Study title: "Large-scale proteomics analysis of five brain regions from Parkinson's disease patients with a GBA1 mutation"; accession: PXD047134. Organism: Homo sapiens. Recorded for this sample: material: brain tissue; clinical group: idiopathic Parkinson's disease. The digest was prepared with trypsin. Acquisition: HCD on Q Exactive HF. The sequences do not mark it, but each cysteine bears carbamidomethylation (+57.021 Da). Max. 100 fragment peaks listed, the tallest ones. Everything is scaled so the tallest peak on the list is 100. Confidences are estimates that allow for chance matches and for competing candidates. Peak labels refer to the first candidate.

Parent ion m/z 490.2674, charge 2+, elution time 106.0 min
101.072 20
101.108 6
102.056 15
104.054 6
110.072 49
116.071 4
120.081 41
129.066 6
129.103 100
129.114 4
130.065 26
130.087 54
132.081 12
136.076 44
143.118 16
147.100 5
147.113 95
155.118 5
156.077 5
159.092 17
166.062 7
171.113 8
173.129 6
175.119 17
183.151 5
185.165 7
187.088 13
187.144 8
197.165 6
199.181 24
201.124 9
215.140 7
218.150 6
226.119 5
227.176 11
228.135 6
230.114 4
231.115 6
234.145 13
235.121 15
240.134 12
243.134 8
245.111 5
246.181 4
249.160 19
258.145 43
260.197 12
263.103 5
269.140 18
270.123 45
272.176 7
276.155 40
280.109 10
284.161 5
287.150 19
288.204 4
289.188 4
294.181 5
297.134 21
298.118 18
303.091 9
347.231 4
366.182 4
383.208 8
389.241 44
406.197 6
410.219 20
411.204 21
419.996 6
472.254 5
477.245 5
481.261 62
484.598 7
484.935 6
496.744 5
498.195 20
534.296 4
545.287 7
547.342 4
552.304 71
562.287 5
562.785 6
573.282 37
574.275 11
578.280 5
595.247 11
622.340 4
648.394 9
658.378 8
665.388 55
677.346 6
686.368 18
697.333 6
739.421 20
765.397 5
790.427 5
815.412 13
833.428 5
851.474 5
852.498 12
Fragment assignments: y1-18 = 129.10, y1 = 147.11, y4 = 552.30, precursor-18^2 = 481.26, y5 = 665.39, y1-17 = 130.09, y3 = 389.24, immonium Y = 136.08, y2-18 = 258.15, y2 = 276.16, b4-18 = 573.28, b2-18 = 297.13, b3-17 = 411.20, b3-18 = 410.22, a1 = 101.07, a2 = 287.15, b5-18 = 686.37, b2-17 = 298.12, immonium W = 159.09, immonium E = 102.06, b6-18 = 815.41, LE internal = 243.13, LE-28 internal = 215.14, YLE internal = 406.20, immonium K = 101.11, b6 = 833.43, y6 = 851.47, y4-18 = 534.30
Candidate: QWLYLEK
Posterior probability: 0.99
PTMs: none
Chemical formula: C48H70N10O12
Calculated monoisotopic mass: 978.5175 Da
Precursor mass error: +2.8 ppm
Share of listed intensity explained: 55%
Backbone bonds with an ion: 6 of 6
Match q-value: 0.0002
Protein's organism: Homo sapiens